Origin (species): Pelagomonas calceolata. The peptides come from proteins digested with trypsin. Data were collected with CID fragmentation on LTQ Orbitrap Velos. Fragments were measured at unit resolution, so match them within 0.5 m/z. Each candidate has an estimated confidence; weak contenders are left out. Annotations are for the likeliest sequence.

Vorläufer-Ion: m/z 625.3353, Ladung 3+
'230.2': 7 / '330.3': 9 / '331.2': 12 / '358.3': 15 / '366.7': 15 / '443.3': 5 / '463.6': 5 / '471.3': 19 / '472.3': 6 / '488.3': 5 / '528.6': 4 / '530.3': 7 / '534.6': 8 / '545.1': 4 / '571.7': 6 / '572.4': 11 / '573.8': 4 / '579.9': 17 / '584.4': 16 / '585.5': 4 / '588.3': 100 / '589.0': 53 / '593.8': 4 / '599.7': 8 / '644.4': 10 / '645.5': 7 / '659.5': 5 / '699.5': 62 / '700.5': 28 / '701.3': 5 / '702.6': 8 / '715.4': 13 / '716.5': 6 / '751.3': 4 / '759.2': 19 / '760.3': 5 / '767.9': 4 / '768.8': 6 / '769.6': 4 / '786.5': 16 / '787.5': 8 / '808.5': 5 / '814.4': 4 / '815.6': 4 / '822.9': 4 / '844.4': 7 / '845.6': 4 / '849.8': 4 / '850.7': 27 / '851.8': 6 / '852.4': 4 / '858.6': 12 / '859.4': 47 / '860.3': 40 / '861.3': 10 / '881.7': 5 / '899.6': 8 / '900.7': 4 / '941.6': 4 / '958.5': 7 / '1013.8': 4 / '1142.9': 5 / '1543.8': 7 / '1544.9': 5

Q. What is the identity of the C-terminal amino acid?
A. Arginine (R).

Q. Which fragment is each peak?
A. 330.3 a1 | 331.2 y2 | 358.3 b1 | 366.7 y6++ | 471.3 b2 | 472.3 b2 13C | 488.3 y8++ | 530.3 y4-NH3 | 584.4 b3 | 585.5 b3 13C | 588.3 y10++ | 644.4 y5-NH3 | 699.5 b4 | 700.5 b4 13C | 702.6 y12++ | 715.4 y6-NH3 | 716.5 y6-NH3 13C | 759.2 y13++ | 786.5 b5 | 787.5 b5 13C | 850.7 b13++ | 899.6 b6 | 900.7 b6 13C | 958.5 y8-NH3 | 1543.8 b12 | 1544.9 b12 13C

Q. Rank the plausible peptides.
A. [+229.1629]-QILDSLNEANSERR
Chance of being right: 99%

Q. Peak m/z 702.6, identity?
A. m/z 702.6 is assigned as y12++, that is, the last 12 residues (LDSLNEANSERR), charge 2+.

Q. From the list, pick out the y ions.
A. y2, y6, y8, y10, y12 and y13.

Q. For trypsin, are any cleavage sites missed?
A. Count: 1. Location: after R13.